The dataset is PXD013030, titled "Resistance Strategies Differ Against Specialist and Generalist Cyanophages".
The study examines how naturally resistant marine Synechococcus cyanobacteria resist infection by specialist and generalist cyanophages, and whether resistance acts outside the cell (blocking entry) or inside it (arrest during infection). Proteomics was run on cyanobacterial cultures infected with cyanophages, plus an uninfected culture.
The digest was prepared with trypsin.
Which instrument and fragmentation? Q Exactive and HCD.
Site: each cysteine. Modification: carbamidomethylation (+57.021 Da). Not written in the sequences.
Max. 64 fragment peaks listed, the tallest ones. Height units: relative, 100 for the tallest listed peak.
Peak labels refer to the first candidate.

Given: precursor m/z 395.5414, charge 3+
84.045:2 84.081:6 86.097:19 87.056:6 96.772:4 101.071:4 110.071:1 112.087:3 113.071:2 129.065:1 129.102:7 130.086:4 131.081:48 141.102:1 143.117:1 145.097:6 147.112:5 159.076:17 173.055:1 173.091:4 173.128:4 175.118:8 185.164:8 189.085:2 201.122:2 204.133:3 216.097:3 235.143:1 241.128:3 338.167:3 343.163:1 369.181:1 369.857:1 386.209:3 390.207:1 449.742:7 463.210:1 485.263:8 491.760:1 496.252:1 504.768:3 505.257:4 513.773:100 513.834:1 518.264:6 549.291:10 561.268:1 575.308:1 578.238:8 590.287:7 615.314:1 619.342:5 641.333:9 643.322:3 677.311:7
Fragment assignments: 175.118 y1, 386.209 y3, 449.742 y8++, 485.263 y9++, 513.773 y10++, 549.291 y11++, 159.076 b2, 216.097 b3, 641.333 b7, 504.768 y10-H2O++, 505.257 y10-NH3++, 131.081 a2, 101.071 int AG-CO, 129.065 int AG, 145.097 int AT-CO, 173.091 int AT, 87.056 immonium N, 112.087 immonium R-NH3
Plausible peptides: {"SAGATRPTGPNR": "99%"}
Modifications: none
Bond coverage: 7 of 11
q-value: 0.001
Cleavage: one end was not made by the enzyme
Stretches of unproven order: T5-P7, T8-G9, P10-N11